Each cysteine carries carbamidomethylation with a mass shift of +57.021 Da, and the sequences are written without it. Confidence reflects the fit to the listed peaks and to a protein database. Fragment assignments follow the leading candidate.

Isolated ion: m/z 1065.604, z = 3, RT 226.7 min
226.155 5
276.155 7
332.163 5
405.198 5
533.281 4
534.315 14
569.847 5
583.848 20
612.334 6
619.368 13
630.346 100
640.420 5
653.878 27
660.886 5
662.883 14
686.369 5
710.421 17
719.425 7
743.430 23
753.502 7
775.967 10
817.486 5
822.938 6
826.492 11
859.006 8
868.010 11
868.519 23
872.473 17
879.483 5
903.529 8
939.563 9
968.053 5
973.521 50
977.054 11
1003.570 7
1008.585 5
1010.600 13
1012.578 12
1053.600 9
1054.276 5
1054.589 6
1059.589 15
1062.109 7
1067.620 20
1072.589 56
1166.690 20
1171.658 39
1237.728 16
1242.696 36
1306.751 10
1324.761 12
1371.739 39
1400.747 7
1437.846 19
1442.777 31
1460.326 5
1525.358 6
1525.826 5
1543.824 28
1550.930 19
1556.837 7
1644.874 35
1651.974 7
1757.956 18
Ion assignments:
ion	m/z
y2 +EK	276.155
y3 +E	405.198
y5 +PK	630.346
y6 +I	743.430
y7 +E	872.473
y8 +T	973.521
y9 +V	1072.589
y10 +V	1171.658
y11 +A	1242.696
y12 +E	1371.739
y12^2	686.369
y13 +A	1442.777
y14 +T	1543.824
y15 +T	1644.874
y15^2	822.938
y16 +L	1757.956
y16^2	879.483
b6	640.420
b7 +L	753.502
b8 +D	868.519
b9 +A	939.563
b10 +A	1010.600
b11 +G	1067.620
b11^2	534.315
b12 +V	1166.690
b12^2	583.848
b13 +A	1237.728
b13^2	619.368
b14 +S	1324.761
b14^2	662.883
b15 +L	1437.846
b15^2	719.425
b16 +L	1550.930
b16^2	775.967
b17 +T	1651.974
b17^2	826.492
b20^2 +TAE	977.054
b21^2 +A	1012.578
b22^2 +V	1062.109
b29^2	1460.326
y5-18	612.334
b14-18	1306.751
b14-18^2	653.878
b15-18^2	710.421
b17-18^2	817.486
b18-18^2	868.010
b19-18^2	903.529
b20-18^2	968.053
b21-18^2	1003.570
b22-17^2	1053.600
int. PK	226.155
Sequence: VVRTALLDAAGVASLLTTAEAVVTEIPKEEK [99%]
Molecular formula: C141H244N36O47; Calculated monoisotopic mass: 3193.7810 Da; Matched intensity: 92%; Backbone bonds with an ion: 23 of 30

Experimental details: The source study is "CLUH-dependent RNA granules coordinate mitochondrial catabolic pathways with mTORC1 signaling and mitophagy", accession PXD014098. Species of origin: Mus musculus. Conditions of this sample: material: primary hepatocytes; genotype: liver-specific Cluh knockout. The digest was prepared with trypsin. Instrument and fragmentation method: Q Exactive, HCD.